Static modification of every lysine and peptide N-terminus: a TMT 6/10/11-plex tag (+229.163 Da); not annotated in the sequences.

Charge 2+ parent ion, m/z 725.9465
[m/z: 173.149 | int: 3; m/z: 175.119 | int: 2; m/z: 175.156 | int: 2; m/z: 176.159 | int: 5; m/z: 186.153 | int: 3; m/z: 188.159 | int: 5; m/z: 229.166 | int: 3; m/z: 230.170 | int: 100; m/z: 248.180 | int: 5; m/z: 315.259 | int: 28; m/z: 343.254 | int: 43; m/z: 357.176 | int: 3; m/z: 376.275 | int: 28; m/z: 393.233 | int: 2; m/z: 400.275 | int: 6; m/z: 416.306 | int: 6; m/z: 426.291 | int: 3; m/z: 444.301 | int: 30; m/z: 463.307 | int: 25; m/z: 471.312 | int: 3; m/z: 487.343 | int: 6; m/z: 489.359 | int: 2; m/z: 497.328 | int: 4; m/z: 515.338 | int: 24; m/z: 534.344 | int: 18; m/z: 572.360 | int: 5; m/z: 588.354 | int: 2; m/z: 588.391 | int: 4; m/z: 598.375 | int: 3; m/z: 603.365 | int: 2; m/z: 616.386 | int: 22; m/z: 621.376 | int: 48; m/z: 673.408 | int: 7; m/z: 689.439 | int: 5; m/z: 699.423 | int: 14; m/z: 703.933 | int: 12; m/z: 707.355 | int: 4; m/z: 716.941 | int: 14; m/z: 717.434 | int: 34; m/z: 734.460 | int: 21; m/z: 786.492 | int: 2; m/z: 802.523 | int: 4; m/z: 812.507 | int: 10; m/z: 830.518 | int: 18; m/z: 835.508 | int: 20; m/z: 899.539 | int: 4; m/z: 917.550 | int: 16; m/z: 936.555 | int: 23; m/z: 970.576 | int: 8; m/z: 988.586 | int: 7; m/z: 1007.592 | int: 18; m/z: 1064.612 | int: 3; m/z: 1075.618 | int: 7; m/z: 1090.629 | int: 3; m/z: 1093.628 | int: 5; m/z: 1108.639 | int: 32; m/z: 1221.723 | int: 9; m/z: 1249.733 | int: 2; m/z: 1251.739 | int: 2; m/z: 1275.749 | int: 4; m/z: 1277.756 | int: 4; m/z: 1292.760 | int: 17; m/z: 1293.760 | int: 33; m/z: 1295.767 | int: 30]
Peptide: LTATTISASK
Reliability: high
Elemental formula: C58[13C]8H117N13[15N]2O20
Intensity explained: 78%
Protein: MAP/microtubule affinity-regulating kinase 3 (par-1, E1JGN0)
Protein positions: 334-343
Organism: Drosophila melanogaster
Fragment ions:
230.170  cleaved tag
315.259  a1
343.254  b1
376.275  y1
416.306  a2
426.291  b2-H2O
444.301  b2
463.307  y2
487.343  a3
497.328  b3-H2O
515.338  b3
534.344  y3
588.391  a4
598.375  b4-H2O
603.365  y4-H2O
616.386  b4
621.376  y4
689.439  a5
699.423  b5-H2O
716.941  parent-H2O(2+)
717.434  b5
734.460  y5
802.523  a6
812.507  b6-H2O
830.518  b6
835.508  y6
899.539  b7-H2O
917.550  b7
936.555  y7
970.576  b8-H2O
988.586  b8
1007.592  y8
1075.618  b9
1090.629  y9-H2O
1108.639  y9

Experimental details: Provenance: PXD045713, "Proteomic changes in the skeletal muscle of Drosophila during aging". Taxon: Drosophila melanogaster. Sample details: run type: fraction series; strain: w1118; material: thorax (skeletal muscle), male; mixed conditions: age 1 week and 8 weeks; fraction: 5. Cleaved with trypsin. Run on Orbitrap Fusion, fragmented with HCD.